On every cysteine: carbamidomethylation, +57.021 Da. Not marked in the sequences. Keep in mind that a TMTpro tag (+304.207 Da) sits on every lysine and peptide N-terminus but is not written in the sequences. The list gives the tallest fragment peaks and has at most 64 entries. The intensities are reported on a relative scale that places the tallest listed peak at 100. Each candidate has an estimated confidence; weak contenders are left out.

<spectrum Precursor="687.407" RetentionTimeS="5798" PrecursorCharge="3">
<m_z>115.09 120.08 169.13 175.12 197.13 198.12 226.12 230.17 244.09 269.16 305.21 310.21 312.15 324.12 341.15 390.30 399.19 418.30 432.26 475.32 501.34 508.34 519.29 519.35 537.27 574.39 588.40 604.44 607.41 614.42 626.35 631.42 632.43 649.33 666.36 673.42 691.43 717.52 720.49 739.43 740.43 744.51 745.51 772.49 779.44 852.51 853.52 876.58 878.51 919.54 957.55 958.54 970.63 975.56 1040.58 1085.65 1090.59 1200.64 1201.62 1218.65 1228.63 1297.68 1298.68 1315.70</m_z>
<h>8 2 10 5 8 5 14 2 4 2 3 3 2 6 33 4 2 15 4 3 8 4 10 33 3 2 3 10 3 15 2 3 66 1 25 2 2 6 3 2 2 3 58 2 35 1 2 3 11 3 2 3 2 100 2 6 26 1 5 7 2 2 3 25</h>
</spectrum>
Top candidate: ITIIPQDPVLFSGSLR
ID confidence: 0.99
Could also be: none
Calculated monoisotopic mass: 2059.2002 Da | Share of listed intensity explained: 90% | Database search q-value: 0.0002 | Neutral mass: 2059.199 Da | Stretches of unproven order: G13-L15
Labelled peaks: immonium F (120.08), internal PV-CO (169.13), y1 (175.12), internal PV (197.13), internal PQ-CO (198.12), internal PQ (226.12), internal QD (244.09), intact tag (305.21), internal PVL (310.21), internal DPV (312.15), internal PQD (341.15), a1 (390.30), b1 (418.30), y4 (432.26), b2-H2O (501.34), y5 (519.29), b2 (519.35), internal PQDPV (537.27), a3 (604.44), b3-H2O (614.42), b3 (632.43), y6-NH3 (649.33), y6 (666.36), a4 (717.52), b4 (745.51), y7 (779.44), y8 (878.51), y9-H2O (957.55), y9-NH3 (958.54), b6 (970.63), y9 (975.56), b7 (1085.65), y10 (1090.59), y11-H2O (1200.64), y11-NH3 (1201.62), y11 (1218.65), y12-H2O (1297.68), y12-NH3 (1298.68), y12 (1315.70)

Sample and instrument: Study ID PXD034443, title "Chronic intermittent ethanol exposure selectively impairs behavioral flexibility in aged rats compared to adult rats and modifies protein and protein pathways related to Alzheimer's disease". The sample originates from Rattus norvegicus. Recorded for this sample: material: hippocampus; time: young adult (8 weeks old at start); tmt mix: ethanol gavage and water gavage rats; fraction: 16. Peptides were produced with trypsin as the protease. Analysis was carried out on Q Exactive HF.